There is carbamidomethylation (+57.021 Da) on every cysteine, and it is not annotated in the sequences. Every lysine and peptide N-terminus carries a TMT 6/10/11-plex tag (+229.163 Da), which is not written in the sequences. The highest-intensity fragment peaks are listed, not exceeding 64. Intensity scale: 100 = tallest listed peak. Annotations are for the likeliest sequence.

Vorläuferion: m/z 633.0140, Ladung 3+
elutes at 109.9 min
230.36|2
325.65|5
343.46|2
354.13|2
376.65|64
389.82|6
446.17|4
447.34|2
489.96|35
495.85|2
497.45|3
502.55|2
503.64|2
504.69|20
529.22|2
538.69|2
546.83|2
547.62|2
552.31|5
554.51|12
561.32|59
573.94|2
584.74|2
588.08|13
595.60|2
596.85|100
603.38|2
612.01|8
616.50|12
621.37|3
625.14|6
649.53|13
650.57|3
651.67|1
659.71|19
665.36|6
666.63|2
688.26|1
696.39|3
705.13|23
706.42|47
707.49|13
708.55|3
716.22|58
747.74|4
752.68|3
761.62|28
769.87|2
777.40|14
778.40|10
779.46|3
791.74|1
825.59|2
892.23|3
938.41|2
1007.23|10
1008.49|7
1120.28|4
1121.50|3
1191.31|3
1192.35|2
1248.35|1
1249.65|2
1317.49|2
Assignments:
ion	m/z
y1 +K	376.65
y3 +CI	649.53
y4 +G	706.42
y5 +A	777.40
b4	665.36
b7 +LND	1007.23
b7²⁺	504.69
b10²⁺ +LAG	625.14
b11²⁺ +C	705.13
b12²⁺ +I	761.62
y3+i	650.57
y4+i	707.49
Proposed peptides:
1. SNAYLNDLAGCIK (99%)
PTMs: only the fixed ones
Calculated monoisotopic mass: 1896.0181 Da
Error: +1.1 ppm
Intensity explained: 36%
Cleavages seen: 7 of 12
Species: Homo sapiens
Observed mass: 1896.020 Da
Termini: one end was not made by the enzyme

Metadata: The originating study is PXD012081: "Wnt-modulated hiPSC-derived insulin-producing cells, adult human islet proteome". The specimen is from Homo sapiens. The sample: run type: fraction series; material: hiPSC-derived pancreatic endocrine cells and adult pancreatic islets (mixed in TMT pool); extract: basic pH reversed-phase peptide fraction. The proteins underwent trypsin digestion. Peptides were fragmented with CID and the spectra were recorded on Orbitrap Fusion. MS2 resolution: low (0.5 m/z tolerance).